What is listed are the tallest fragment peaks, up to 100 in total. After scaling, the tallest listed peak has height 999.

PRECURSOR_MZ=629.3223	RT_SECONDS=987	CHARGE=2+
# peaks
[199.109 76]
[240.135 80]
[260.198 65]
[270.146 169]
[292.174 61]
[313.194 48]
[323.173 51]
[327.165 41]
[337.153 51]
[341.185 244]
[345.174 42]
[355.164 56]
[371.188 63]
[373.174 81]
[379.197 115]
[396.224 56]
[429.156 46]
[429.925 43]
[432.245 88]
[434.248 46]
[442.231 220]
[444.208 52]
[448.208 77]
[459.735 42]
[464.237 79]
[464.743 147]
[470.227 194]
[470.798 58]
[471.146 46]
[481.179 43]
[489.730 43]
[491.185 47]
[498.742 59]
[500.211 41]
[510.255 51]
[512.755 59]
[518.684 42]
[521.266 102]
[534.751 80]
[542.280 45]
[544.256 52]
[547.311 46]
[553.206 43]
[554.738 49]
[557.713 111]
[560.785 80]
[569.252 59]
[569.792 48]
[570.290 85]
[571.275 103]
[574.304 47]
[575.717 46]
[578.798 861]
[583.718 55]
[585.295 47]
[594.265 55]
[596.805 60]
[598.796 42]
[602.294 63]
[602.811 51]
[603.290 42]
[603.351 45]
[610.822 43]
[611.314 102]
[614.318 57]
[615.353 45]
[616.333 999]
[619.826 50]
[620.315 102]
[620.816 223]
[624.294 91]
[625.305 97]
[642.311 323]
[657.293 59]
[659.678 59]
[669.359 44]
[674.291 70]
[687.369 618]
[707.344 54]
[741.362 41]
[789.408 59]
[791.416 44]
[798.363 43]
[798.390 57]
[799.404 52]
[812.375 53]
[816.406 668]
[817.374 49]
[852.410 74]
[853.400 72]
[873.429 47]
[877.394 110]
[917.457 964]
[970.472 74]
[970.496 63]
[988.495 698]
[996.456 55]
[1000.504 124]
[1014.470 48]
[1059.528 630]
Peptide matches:
- TPAATEAPSSTPK: 99%
Modified residues: none; Elemental formula: C53H88N14O21; Calculated mass: 1256.6248 Da; Error: +4.1 ppm; Intensity explained: 66%; Backbone bonds with an ion: 9 of 12; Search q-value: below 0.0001; Protein's organism: Homo sapiens; Cleavage: one end was not made by the enzyme; Residues the ladder does not order: P8-S9, S10-T11, P12-K13
Peaks accounted for:
199.109 b2
240.135 int(PAA)
270.146 b3
323.173 b4-H2O
341.185 b4
373.174 int(AATE)
432.245 y4
442.231 b5
470.227 int(PAATE)
521.266 y11-H2O++
569.792 y12-H2O++
570.290 y12-NH3++
571.275 b6
578.798 y12++
614.318 a7
616.333 y6
620.315 precursor-H2O++
620.816 precursor-NH3++
624.294 b7-H2O
642.311 b7
669.359 y7-H2O
687.369 y7
798.390 y8-H2O
816.406 y8
917.457 y9
970.472 y10-H2O
988.495 y10
996.456 b11-H2O
1014.470 b11
1059.528 y11

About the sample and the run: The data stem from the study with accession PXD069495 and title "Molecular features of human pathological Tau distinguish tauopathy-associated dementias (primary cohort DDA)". Sample organism: Homo sapiens. Conditions of this sample: material: cerebral cortex; clinical group: chronic traumatic encephalopathy; extract: sarkosyl-insoluble fraction. Digestion of the proteins employed trypsin. MS/MS acquired on timsTOF Pro.